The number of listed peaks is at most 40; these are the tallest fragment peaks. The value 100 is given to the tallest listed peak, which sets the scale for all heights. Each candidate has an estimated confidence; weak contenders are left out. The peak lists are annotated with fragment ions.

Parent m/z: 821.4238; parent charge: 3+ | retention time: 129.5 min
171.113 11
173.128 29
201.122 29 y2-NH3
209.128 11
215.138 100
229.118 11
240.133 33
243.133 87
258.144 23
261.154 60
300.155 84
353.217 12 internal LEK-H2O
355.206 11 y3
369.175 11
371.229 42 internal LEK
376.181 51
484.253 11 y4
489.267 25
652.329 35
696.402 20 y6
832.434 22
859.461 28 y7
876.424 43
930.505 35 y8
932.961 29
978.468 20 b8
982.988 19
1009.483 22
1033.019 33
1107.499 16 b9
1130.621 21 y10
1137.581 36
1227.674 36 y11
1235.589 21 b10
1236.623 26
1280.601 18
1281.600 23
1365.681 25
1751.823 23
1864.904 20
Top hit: YSELEKEVEQPSLAYLVEHAK
Confidence: very likely
Alternatives: -
Error: +4.8 ppm
Share of listed intensity explained: 25%
Backbone bonds with an ion: 9 of 20
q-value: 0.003
From protein: Nuclear migration protein NUM1 (NUM1, Q00402)
Species: Saccharomyces cerevisiae
Order not fixed by the main ion series: Y1-V8, S12-L13, L16-V17, H19-K21

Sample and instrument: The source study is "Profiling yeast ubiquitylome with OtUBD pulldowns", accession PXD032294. In terms of species, the sample is from Saccharomyces cerevisiae. Conditions of this sample: material: whole cell lysate, affinity pulldown eluate; medium: YPD; time: mid-exponential phase. Protein digestion was performed with trypsin. These spectra were measured on Q Exactive.